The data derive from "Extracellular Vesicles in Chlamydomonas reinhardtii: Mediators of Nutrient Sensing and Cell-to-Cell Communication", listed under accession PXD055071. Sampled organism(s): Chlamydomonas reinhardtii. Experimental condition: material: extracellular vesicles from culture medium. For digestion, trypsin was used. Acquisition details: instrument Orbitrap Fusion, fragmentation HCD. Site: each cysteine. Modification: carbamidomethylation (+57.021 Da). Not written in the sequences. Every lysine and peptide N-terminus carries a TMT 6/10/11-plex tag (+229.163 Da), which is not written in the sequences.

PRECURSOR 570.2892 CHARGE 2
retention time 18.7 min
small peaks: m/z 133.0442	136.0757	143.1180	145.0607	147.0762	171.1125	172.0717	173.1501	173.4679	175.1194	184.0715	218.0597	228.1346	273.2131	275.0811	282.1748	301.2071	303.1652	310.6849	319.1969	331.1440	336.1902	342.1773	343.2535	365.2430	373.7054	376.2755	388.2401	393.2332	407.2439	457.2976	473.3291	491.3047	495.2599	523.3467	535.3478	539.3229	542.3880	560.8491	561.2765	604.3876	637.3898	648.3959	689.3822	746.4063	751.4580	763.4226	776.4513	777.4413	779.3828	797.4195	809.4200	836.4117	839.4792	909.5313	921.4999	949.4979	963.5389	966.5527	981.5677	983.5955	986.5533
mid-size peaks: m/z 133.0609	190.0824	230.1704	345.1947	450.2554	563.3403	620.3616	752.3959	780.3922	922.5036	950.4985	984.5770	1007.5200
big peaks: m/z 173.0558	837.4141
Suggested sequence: YGLGCGIGN (0.99)
Molecular formula: C46[13C]4H79N12[15N]O15S
Theoretical neutral mass: 1138.5644 Da
Precursor error: -0.5 ppm
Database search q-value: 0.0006
Measured neutral mass: 1138.564 Da
Cleavage: one end was not made by the enzyme
Order taken from the database: none
Fragment annotation:
837.41,b6
173.06,y2-NH3
922.50,a7
190.08,y2
780.39,b5
950.50,b7
563.34,b3
133.06,y1
620.36,b4
230.17,cleaved tag
752.40,a5
450.26,b2
1007.52,b8
809.42,a6
143.12,int. GL-CO
393.23,b1
535.35,a3
171.11,int. GL
218.06,int. GC
133.04,Imm-C(cam)
303.17,y3
365.24,a1
275.08,int. GCG
342.18,y4-H2O
228.13,int. GLG
136.08,Imm-Y
172.07,y2-H2O
331.14,int. LGC